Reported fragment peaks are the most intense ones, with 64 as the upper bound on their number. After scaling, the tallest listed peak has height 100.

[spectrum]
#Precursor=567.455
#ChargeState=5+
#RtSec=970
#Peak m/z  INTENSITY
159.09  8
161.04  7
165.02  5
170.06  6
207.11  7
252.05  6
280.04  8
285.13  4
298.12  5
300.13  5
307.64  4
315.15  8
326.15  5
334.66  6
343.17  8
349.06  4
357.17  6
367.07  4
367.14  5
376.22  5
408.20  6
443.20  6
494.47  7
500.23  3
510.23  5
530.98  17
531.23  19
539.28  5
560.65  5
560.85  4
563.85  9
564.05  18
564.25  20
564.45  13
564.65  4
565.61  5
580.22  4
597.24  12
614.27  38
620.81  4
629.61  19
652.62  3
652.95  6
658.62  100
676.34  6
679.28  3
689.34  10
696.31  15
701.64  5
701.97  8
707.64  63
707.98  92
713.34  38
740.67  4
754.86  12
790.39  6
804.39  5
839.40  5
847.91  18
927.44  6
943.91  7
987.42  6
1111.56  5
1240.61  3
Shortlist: no confident match

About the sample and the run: The sample was prepared from Homo sapiens. Recorded for this sample: material: blood plasma IgG; clinical group: healthy control. The sample was digested using trypsin. The instrument in this experiment was Orbitrap Fusion Lumos; ions were fragmented by HCD.